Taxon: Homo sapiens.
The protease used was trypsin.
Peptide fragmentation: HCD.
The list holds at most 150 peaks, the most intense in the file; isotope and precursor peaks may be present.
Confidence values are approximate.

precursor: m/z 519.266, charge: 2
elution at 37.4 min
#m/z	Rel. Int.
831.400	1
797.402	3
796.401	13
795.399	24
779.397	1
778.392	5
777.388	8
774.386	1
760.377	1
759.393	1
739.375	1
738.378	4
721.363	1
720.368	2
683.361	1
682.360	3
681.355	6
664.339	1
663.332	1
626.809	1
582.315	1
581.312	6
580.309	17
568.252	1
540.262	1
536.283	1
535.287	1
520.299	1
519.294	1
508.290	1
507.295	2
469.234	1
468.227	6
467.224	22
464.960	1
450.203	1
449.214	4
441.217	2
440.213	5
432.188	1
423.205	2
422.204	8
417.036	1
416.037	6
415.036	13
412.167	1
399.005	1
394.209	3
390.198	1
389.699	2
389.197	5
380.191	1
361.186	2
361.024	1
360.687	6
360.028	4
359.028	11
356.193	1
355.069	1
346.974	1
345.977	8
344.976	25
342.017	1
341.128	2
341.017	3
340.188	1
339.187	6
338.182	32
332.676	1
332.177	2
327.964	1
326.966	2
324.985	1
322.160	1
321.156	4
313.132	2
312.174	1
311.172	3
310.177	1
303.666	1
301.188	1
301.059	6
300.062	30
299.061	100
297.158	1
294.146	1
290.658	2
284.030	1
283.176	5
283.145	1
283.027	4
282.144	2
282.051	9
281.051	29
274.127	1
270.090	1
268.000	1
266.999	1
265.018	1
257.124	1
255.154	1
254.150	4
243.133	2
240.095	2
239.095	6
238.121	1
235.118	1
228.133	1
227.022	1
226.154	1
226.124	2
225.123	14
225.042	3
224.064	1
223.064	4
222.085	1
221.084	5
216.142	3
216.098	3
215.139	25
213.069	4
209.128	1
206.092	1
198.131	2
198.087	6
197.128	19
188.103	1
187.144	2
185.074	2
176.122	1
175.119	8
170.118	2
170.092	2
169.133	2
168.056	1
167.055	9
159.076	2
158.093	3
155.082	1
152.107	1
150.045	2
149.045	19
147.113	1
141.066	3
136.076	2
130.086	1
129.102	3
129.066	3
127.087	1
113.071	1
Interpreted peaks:
338.182,y2
215.139,a2
795.399,y7
467.224,y3
580.309,y4
225.123,b2-H2O
796.401,y7 isotope
777.388,y7-H2O
175.119,y1
581.312,y4 isotope
339.187,y2 isotope
198.087,internal-GGT-H2O
681.355,y5
468.227,y3 isotope
360.687,y6-H2O(2+)
440.213,b5-H2O
778.392,y7-H2O isotope
389.197,y7-H2O(2+)
738.378,y6
449.214,y3-H2O
321.156,y2-NH3
216.098,internal-GGT
797.402,y7 2nd isotope
216.142,a2 isotope
682.360,y5 isotope
158.093,y1-NH3
243.133,b2
361.186,y6-H2O(2+) isotope
332.177,y5-H2O(2+)
290.658,y4(2+)
136.076,immonium Y
282.144,b3-H2O
226.124,b2-H2O isotope
441.217,b5-H2O isotope
720.368,y6-H2O
389.699,y7-H2O(2+) isotope
582.315,y4 2nd isotope
779.397,y7-H2O 2nd isotope
739.375,y6 isotope
228.133,internal-LGG
683.361,y5 2nd isotope
340.188,y2 2nd isotope
469.234,y3 2nd isotope
322.160,y2-NH3 isotope
390.198,y7-H2O(2+) 2nd isotope
176.122,y1 isotope
283.145,b3-H2O isotope
332.676,y5-H2O(2+) isotope
Ranked matches:
1. ELGGTLEYR 0.99
Modified residues: none; Elemental formula: C45H72N12O16; Theoretical neutral mass: 1036.5189 Da; Share of listed intensity explained: 39%; Bonds covered: 7 of 8; Neutral mass: 1036.517 Da